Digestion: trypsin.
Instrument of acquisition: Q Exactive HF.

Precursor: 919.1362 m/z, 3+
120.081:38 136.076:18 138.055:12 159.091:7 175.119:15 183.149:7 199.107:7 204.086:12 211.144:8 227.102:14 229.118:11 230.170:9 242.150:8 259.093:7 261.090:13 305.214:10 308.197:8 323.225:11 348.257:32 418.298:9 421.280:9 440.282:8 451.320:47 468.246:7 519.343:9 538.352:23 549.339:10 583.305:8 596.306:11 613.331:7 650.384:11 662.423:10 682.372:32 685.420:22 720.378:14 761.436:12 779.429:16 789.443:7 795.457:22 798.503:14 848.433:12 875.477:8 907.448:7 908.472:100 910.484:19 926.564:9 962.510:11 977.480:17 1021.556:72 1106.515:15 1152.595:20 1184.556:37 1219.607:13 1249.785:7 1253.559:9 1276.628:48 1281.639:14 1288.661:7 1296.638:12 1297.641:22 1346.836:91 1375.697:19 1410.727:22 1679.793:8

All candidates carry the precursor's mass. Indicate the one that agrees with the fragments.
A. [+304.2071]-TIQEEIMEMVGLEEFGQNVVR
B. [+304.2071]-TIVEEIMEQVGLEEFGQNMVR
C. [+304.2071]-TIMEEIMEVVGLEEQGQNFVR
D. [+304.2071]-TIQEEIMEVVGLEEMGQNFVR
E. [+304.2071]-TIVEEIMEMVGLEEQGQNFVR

C.

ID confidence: 98%
Annotated peaks: 908.472 b5; 1021.556 b6; 1276.628 y11; 120.081 imm(F); 1152.595 b7; 1375.697 y12; 977.480 y8; 779.429 b4; 1106.515 y9; 175.119 y1; 1281.639 b8; 720.378 y6; 1219.607 y10; 848.433 y7; 650.384 b3; 305.214 cleaved tag; 519.343 b2
Probably mixed in: [+304.2071]-DYVLDC[+57.0215]NILPPLLQLFSK[+304.2071], charge 3, m/z 919.52; its peaks: 451.320 y1; 538.352 y2; 583.305 b2; 682.372 b3; 685.420 y3; 795.457 b4; 798.503 y4; 910.484 b5; 926.564 y5; 1184.556 b7; 1249.785 y8; 1297.641 b8; 1346.836 y9; 1410.727 b9